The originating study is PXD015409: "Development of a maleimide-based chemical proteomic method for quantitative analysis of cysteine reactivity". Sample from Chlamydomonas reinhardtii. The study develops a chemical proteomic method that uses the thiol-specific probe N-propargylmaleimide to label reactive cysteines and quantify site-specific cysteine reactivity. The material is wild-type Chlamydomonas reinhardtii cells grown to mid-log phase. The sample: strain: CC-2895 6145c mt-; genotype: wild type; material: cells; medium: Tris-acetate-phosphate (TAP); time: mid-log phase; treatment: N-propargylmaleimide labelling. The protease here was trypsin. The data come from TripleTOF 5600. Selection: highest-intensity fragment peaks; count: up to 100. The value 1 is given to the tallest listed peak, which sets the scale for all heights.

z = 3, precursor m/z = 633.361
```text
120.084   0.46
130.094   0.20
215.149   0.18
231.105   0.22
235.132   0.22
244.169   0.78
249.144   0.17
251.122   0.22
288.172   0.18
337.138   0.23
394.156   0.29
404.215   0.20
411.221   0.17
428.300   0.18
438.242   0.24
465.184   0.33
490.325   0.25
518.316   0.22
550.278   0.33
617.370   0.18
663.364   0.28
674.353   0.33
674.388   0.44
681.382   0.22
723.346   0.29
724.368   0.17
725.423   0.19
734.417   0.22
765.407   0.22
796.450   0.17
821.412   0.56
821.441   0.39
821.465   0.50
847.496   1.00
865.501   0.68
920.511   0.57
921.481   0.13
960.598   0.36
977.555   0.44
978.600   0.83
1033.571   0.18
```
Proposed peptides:
1. IAPHVVFTLVFMDALPK [90%]
Formula: C92H144N20O21S
Theoretical neutral mass: 1897.0536 Da
Matched intensity: 33%
Bonds covered: 6 of 16
Protein match: Mitochondrial substrate carrier protein (CHLRE_16g672650v5, A0A2K3CVN0)
Position in protein: 252-268
Protein's organism: Chlamydomonas reinhardtii
Residues the ladder does not order: I1-V5, F7-T8, L9-V10, M12-L15, P16-K17
Fragment annotation: y2 at 244.169, y7²⁺ at 411.221, int FMDA at 465.184, b5 at 518.316, b6 at 617.370, y6 at 674.353, y7 at 821.412, b8-H2O at 847.496, b8 at 865.501, y9 at 1033.571